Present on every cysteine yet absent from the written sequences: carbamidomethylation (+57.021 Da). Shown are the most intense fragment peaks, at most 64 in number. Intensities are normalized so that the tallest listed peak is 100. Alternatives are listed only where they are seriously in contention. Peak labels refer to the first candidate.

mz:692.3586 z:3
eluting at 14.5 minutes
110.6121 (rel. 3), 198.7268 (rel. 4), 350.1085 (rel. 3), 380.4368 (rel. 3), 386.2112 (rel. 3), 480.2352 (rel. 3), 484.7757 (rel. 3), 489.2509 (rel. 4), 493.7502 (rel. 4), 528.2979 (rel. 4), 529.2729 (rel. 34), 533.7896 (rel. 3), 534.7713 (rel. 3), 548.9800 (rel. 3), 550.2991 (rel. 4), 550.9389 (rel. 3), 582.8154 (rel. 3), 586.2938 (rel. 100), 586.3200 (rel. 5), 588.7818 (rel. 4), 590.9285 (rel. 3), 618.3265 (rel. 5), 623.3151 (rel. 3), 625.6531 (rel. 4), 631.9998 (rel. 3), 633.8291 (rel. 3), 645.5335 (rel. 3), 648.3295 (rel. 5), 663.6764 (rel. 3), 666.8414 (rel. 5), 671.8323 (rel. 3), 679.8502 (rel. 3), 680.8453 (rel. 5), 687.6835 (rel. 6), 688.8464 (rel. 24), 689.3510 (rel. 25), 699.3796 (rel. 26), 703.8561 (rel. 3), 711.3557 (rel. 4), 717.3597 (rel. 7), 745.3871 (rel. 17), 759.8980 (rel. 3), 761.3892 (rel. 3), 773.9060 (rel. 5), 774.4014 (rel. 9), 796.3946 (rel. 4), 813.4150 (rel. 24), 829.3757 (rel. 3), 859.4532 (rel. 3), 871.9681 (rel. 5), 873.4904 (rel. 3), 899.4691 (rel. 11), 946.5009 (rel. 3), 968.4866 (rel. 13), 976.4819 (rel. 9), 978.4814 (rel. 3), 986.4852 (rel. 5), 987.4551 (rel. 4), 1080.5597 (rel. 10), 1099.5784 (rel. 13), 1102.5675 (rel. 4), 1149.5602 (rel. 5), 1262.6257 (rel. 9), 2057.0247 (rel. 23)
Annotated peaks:
529.2729 → y(5)+
586.2938 → y(6)+ +G
699.3796 → y(7)+ +I
813.4150 → y(8)+ +N
976.4819 → y(9)+ +Y
871.9681 → y(16)++
899.4691 → b(8)+
986.4852 → b(9)+ +S
493.7502 → b(9)++
1099.5784 → b(10)+ +L
550.2991 → b(10)++
1262.6257 → b(11)+ +Y
688.8464 → b(12)++ +N
745.3871 → b(13)++ +I
773.9060 → b(14)++ +G
796.3946 → y(8)-NH3+
480.2352 → y(9)-NH3++
968.4866 → b(9)-H2O+
623.3151 → b(11)-NH3++
679.8502 → b(12)-H2O++
689.3510 → b(12)++ iso1
Possible peptides:
1) ANM(ox)PDKIISLYNIGPAAS(fo)R, probability 0.35
Precursor neutral mass: 2074.054 Da

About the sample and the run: Digestion of the proteins employed trypsin. The peptide ions were fragmented by CID; the mass spectrometer was timsTOF Pro.